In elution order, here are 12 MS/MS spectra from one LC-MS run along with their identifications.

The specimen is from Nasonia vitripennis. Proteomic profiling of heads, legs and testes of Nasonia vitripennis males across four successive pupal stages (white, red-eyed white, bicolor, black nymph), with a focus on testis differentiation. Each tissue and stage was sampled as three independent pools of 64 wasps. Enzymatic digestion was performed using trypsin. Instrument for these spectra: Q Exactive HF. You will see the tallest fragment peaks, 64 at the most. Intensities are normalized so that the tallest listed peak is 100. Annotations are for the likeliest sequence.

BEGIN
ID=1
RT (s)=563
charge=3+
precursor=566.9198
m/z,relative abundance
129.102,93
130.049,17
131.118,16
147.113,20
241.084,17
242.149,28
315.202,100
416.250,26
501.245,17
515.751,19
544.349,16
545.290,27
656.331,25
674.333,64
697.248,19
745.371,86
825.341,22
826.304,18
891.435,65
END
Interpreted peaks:
y1 +K: 147.11
y3 +PA: 315.20
y4 +T: 416.25
y5 +E: 545.29
y6 +E: 674.33
y7 +A: 745.37
b7: 825.34
y1-H2O: 129.10
y6-H2O: 656.33
What it could be:
1) KHEDGEEEAEETPAK [99%]
Mods: none
Precursor error: -0.3 ppm
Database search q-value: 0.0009
Protein match: Uncharacterized protein (100117990, A0A7M7HCH8)
Residues: 505-519
Species: Nasonia vitripennis
Order not shown by the fragments: K1-E7, P13-A14

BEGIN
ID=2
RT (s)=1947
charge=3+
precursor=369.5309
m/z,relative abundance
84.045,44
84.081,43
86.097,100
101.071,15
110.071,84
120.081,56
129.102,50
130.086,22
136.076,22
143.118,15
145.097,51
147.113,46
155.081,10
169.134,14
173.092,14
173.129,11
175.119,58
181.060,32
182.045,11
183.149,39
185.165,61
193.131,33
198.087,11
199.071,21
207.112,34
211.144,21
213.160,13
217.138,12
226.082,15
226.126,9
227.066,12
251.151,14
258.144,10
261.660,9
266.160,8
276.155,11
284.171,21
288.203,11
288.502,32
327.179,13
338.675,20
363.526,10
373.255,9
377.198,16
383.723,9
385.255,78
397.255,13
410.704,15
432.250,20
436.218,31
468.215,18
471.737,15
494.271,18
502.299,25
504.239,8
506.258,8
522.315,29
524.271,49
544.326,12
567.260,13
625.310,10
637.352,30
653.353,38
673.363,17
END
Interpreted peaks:
y1 +R: 175.12
y2 +L: 288.20
y3 +P: 385.26
y3^2: 193.13
y4 +H: 522.32
y4^2: 261.66
y5 +M: 653.35
y5^2: 327.18
y6^2 +I: 383.72
y7^2 +P: 432.25
y7^3: 288.50
b2-H2O: 226.08
b2-NH3: 227.07
b4-H2O: 436.22
b5-H2O: 567.26
a1: 101.07
prec-H2O^3: 363.53
Q-NH3 immonium: 84.05
L/I immonium: 86.10
H immonium: 110.07
What it could be:
1) QDPIMHPLR [99%]
Mods: none
Precursor error: +0.6 ppm
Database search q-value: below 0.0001
Order not shown by the fragments: Q1-D2

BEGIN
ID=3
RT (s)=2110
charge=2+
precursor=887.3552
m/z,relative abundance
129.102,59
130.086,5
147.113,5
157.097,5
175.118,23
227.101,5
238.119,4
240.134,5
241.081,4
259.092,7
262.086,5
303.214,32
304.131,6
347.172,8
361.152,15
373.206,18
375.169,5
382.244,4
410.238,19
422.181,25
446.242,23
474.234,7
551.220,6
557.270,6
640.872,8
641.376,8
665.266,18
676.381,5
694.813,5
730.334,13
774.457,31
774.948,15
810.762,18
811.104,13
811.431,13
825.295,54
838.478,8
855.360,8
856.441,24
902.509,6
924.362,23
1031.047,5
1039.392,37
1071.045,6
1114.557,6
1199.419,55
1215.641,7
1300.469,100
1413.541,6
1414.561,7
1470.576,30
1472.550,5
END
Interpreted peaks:
y1 +R: 175.12
y3 +SC(cam): 422.18
y4 +E: 551.22
y5 +N: 665.27
y6 +C(cam): 825.30
y7 +V: 924.36
y8 +D: 1039.39
y9 +C(cam): 1199.42
y10 +T: 1300.47
y11 +L: 1413.54
y12 +G: 1470.58
b2 +VG: 157.10
b3 +M(ox): 304.13
b4 +G: 361.15
b5 +L: 474.23
b3-CH4SO: 240.13
b5-CH4SO: 410.24
b6-H2O: 557.27
a2: 129.10
a5: 446.24
internal TC(cam): 262.09
internal LTC(cam): 375.17
What it could be:
1) VGM(ox)GLTC(cam)DVC(cam)NESC(cam)R [99%]
Mods: oxidation on M3, carbamidomethylation on C7, carbamidomethylation on C10 and carbamidomethylation on C14
Precursor error: +0.5 ppm
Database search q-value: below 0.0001
Order not shown by the fragments: V1-G2, S13-C14

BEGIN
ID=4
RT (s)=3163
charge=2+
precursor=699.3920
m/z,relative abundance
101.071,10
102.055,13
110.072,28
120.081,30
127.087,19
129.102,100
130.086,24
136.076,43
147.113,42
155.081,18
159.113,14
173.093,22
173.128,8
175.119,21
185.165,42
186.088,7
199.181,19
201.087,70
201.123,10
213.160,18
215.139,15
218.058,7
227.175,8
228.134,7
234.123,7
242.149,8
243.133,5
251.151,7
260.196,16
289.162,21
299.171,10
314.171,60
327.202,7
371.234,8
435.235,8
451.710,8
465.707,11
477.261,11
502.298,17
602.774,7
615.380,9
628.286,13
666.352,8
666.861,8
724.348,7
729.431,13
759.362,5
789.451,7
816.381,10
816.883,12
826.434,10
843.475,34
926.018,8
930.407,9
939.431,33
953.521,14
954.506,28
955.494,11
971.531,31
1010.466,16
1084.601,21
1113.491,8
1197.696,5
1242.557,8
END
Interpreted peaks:
y1 +K: 147.11
y2 +I: 260.20
y4 +NQ: 502.30
y5 +L: 615.38
y6 +N: 729.43
y7 +N: 843.48
y8 +Q: 971.53
y9 +L: 1084.60
y10 +L: 1197.70
b2 +AE: 201.09
b3 +L: 314.17
y1-H2O: 129.10
y1-NH3: 130.09
y3-NH3: 371.23
y7-NH3: 826.43
y8-NH3: 954.51
a2: 173.09
Q immonium: 101.07
E immonium: 102.06
What it could be:
1) AELLQNNLNQIK [99%]
Mods: none
Precursor error: +1.4 ppm
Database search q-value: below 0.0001
Protein match: Alanine--tRNA ligase (A0A7M7QGL2)
Residues: 768-779
Species: Nasonia vitripennis
Order not shown by the fragments: A1-E2, N9-Q10

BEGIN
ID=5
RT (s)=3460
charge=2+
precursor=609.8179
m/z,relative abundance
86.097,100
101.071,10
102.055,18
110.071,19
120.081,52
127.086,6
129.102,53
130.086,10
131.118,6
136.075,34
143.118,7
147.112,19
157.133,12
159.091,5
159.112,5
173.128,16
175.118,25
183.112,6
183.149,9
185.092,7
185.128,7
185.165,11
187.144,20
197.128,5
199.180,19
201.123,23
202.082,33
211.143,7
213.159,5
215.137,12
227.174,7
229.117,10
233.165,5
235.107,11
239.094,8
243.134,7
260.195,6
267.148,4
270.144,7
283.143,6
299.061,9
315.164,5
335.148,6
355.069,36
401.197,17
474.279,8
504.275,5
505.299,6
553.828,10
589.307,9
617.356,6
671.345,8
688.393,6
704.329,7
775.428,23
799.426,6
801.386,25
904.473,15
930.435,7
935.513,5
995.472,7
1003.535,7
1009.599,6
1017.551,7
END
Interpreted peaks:
y1 +R: 175.12
y4 +ELS: 504.28
y5 +L: 617.36
y6 +A: 688.39
y7 +S: 775.43
y8 +E: 904.47
y9 +L: 1017.55
b2 +SN: 202.08
b3 +L: 315.16
L/I immonium: 86.10
E immonium: 102.06
What it could be:
1) SNLESALELSR [99%]
Mods: none
Precursor error: -3.2 ppm
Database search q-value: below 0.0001
Order not shown by the fragments: S1-N2, E8-S10

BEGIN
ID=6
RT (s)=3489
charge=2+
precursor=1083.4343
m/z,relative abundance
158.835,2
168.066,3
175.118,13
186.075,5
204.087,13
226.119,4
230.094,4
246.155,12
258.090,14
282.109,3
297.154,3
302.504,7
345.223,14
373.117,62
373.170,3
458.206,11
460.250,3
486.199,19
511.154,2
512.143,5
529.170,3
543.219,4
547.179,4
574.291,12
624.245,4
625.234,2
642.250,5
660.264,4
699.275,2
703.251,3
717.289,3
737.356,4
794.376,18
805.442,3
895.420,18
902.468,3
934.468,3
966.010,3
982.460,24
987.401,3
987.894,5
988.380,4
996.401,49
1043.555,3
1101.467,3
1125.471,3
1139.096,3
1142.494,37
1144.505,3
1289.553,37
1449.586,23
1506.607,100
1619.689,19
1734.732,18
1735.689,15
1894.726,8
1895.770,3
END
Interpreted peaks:
y1 +R: 175.12
y2 +A: 246.16
y3 +V: 345.22
y4 +D: 460.25
y5 +N: 574.29
y6 +Y: 737.36
y7 +G: 794.38
y8 +T: 895.42
y9 +S: 982.46
y10 +C(cam): 1142.49
y11 +F: 1289.55
y12 +C(cam): 1449.59
y13 +G: 1506.61
y14 +I: 1619.69
y15 +D: 1734.73
y17^2 +PC(cam): 996.40
b5: 547.18
b6 +I: 660.26
b7 +G: 717.29
y10-NH3: 1125.47
y17-H2O^2: 987.40
y17-NH3^2: 987.89
b5-H2O: 529.17
b6-H2O: 642.25
b7-H2O: 699.28
internal PC(cam)-CO: 230.09
internal PC(cam): 258.09
internal PC(cam)D: 373.12
internal PC(cam)DI: 486.20
internal PC(cam)DIG: 543.22
internal PC(cam)DIGC(cam): 703.25
What it could be:
1) SSPC(cam)DIGC(cam)FC(cam)STGYNDVAR [99%]
Mods: carbamidomethylation on C4, carbamidomethylation on C8 and carbamidomethylation on C10
Precursor error: -3.3 ppm
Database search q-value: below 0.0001
Protein match: Kielin/chordin-like protein (A0A7M7LIV6)
Residues: 110-128
Species: Nasonia vitripennis
Order not shown by the fragments: P3-C4

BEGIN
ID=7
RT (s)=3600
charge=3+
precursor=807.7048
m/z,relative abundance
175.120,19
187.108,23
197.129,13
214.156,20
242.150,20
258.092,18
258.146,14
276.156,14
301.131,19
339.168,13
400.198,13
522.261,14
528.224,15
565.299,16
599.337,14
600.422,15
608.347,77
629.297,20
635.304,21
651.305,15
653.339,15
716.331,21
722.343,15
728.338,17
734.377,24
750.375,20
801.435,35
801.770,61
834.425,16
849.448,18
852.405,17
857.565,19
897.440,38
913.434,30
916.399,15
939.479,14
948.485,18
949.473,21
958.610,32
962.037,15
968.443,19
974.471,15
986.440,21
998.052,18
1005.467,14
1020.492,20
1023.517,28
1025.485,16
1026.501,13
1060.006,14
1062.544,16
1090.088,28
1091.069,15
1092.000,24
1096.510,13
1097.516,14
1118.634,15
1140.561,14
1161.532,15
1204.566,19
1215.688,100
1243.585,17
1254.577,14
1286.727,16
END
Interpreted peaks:
y2 +EK: 276.16
y5 +DMI: 635.30
y6 +V: 734.38
y7 +Y: 897.44
y8 +E: 1026.50
y10 +NN: 1254.58
y20^2: 1161.53
b2 +VS: 187.11
b8: 834.43
b9 +D: 949.47
b10 +A: 1020.49
y2-H2O: 258.15
What it could be:
1) VSEGKLGYDAM(ox)NNEYVDMIEK [95%]
Mods: oxidation on M11
Precursor error: +2.1 ppm
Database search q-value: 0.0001
Protein match: Heat shock protein 60 (100114031, A0A7M7G1E7)
Residues: 491-511
Species: Nasonia vitripennis
Order not shown by the fragments: E3-Y8, D17-I19, E20-K21

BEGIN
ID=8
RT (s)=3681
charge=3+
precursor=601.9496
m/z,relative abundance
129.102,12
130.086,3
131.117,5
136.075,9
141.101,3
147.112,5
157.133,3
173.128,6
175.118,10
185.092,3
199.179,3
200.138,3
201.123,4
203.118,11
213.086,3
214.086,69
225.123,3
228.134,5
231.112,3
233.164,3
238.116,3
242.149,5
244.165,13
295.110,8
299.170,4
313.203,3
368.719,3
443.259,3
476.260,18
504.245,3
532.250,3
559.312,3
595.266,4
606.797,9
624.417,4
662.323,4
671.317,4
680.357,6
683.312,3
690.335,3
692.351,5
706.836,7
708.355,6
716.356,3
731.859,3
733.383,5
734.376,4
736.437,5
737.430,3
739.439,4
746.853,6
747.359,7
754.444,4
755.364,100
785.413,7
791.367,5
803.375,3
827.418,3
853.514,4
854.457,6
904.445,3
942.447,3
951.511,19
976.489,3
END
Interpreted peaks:
y1 +R: 175.12
y6: 827.42
y7 +D: 942.45
y9^2 +NR: 606.80
y10^2 +E: 671.32
y11^2 +A: 706.84
y12^2 +P: 755.36
b2 +FM(ox): 295.11
y12-NH3^2: 746.85
b2-CH4SO: 231.11
internal PAENRD: 683.31
y12-NH3^2 M+1: 747.36
What it could be:
1) FM(ox)PAENRDNFFIMR [99%]
Mods: oxidation on M2
Precursor error: +2.1 ppm
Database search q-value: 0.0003
Protein match: Uncharacterized protein (A0A7M7Q3P4)
Residues: 922-935
Species: Nasonia vitripennis
Order not shown by the fragments: F1-M2, N6-R7, N9-M13
Further peaks fit a co-eluting peptide: LSKNPLTVPDDGPLLPK (3+), giving y1 147.11, b2 201.12, y2 244.17, b4 443.26, b7 754.44, b8 853.51, y8 854.46, y9 951.51

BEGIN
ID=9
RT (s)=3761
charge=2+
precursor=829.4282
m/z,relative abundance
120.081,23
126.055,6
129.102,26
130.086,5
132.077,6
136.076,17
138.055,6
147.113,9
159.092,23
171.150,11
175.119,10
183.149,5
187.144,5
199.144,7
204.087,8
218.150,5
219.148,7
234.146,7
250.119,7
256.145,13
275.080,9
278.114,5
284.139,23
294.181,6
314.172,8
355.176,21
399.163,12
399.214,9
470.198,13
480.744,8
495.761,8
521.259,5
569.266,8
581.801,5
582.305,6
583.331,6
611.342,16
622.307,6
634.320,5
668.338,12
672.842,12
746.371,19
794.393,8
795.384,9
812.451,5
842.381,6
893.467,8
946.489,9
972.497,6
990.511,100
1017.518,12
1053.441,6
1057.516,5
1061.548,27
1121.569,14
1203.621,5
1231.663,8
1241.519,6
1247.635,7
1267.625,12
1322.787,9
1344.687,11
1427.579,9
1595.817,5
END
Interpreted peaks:
y1 +K: 147.11
y2 +A: 218.15
y5 +STD: 521.26
y6 +T: 622.31
y8 +TA: 794.39
y9 +V: 893.47
y10 +P: 990.51
y10^2: 495.76
y11 +A: 1061.55
y12 +W: 1247.64
y13 +P: 1344.69
y13^2: 672.84
b2 +VV: 199.14
b3 +D: 314.17
b6 +PWA: 668.34
y1-H2O: 129.10
y1-NH3: 130.09
y10-H2O: 972.50
a2: 171.15
internal PWA: 355.18
W immonium: 159.09
What it could be:
1) VVDPWAPVTATSTDAK [99%]
Mods: none
Precursor error: +3.6 ppm
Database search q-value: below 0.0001
Order not shown by the fragments: T9-A10, S12-D14

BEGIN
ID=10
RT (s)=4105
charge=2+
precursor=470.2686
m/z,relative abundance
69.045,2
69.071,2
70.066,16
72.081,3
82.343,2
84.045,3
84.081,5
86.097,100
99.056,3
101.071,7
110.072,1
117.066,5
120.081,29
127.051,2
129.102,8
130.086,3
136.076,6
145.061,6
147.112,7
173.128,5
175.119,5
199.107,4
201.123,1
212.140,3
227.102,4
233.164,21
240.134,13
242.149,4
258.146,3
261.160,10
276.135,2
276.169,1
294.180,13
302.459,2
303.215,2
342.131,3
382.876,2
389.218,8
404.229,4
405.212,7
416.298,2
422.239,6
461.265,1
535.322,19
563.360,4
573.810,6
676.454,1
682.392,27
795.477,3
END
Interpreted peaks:
y1 +K: 147.11
y2 +F: 294.18
y3 +Q: 422.24
y4 +L: 535.32
y5 +F: 682.39
y6 +I: 795.48
b2 +GS: 145.06
b3 +I: 258.15
b4 +F: 405.21
y1-H2O: 129.10
y1-NH3: 130.09
y2-H2O: 276.17
y3-H2O: 404.23
b2-H2O: 127.05
b3-H2O: 240.13
a2: 117.07
prec-H2O^2: 461.27
internal SI-CO: 173.13
internal SI: 201.12
internal IF-CO: 233.16
internal LQ: 242.15
internal IF: 261.16
internal QF: 276.14
internal FLQ: 389.22
Q-NH3 immonium: 84.05
K-NH3 immonium: 84.08
L/I immonium: 86.10
Q immonium: 101.07
F immonium: 120.08
What it could be:
1) GSIFLQFK [99%]
Mods: none
Precursor error: +0.1 ppm
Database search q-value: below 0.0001
Protein match: La protein homolog (100121050, A0A7M7IYU5)
Residues: 207-214
Species: Nasonia vitripennis
Order not shown by the fragments: G1-S2

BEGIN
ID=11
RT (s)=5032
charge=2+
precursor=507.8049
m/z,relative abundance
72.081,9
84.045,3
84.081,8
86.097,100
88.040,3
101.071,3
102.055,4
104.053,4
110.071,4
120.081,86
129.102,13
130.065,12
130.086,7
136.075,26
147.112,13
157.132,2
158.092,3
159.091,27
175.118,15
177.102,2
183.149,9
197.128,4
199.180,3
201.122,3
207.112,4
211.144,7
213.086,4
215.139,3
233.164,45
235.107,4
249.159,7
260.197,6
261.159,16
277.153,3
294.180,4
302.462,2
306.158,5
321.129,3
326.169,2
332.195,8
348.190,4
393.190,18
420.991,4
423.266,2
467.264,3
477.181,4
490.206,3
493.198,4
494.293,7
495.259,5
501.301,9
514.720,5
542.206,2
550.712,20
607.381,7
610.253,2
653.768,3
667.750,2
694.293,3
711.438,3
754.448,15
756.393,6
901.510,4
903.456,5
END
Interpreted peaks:
y1 +K: 147.11
y2 +I: 260.20
y4 +AY: 494.29
y5 +L: 607.38
y6 +F: 754.45
y7 +F: 901.51
b2 +LF: 261.16
y1-H2O: 129.10
y1-NH3: 130.09
a2: 233.16
internal AY-CO: 207.11
internal AY: 235.11
internal YI-CO: 249.16
internal YI: 277.15
internal FLA: 332.20
internal LAY: 348.19
internal FLAY: 495.26
K-NH3 immonium: 84.08
L/I immonium: 86.10
F immonium: 120.08
Y immonium: 136.08
What it could be:
1) LFFLAYIK [99%]
Mods: none
Precursor error: +0.3 ppm
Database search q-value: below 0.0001
Protein match: Peptidase M13 N-terminal domain-containing protein (A0A7M7HAB2)
Residues: 633-640
Species: Nasonia vitripennis
Order not shown by the fragments: A5-Y6

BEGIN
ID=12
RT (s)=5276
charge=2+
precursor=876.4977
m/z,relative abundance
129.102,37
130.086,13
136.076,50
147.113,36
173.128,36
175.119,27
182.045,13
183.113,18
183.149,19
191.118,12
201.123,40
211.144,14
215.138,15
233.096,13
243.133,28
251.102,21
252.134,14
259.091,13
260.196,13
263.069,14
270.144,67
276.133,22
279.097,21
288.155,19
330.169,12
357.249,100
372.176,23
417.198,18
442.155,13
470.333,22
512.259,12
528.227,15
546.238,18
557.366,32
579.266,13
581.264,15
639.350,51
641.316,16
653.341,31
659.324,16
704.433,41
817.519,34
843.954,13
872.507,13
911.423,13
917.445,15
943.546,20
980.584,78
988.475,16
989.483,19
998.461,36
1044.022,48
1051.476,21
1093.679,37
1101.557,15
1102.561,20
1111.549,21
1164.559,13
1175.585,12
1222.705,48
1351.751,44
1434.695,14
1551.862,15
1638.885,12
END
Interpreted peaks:
y1 +K: 147.11
y2 +I: 260.20
y3 +P: 357.25
y4 +L: 470.33
y5 +S: 557.37
y6 +F: 704.43
y7 +L: 817.52
y8 +Y: 980.58
y10 +EI: 1222.71
y11 +E: 1351.75
y13 +SL: 1551.86
y14 +S: 1638.89
b2 +IS: 201.12
b3 +S: 288.16
b6 +LEE: 659.32
y1-H2O: 129.10
y1-NH3: 130.09
b2-H2O: 183.11
b3-H2O: 270.14
b6-H2O: 641.32
a2: 173.13
internal LP-CO: 183.15
internal LP: 211.14
internal LE-CO: 215.14
internal LE: 243.13
internal EE: 259.09
internal LEE: 372.18
internal SSLE: 417.20
Y immonium: 136.08
What it could be:
1) ISSLEEIYLFSLPIK [99%]
Mods: none
Precursor error: +2.9 ppm
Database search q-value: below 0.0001
Protein match: Small ribosomal subunit protein uS5 (100115790, A0A7M7G622)
Residues: 64-78
Species: Nasonia vitripennis
Order not shown by the fragments: none
Further peaks fit a co-eluting peptide: AFGMEIIAYDPFFTK (2+), giving b3 276.13, y5 639.35, y7 917.45, y8 988.48, y9 1101.56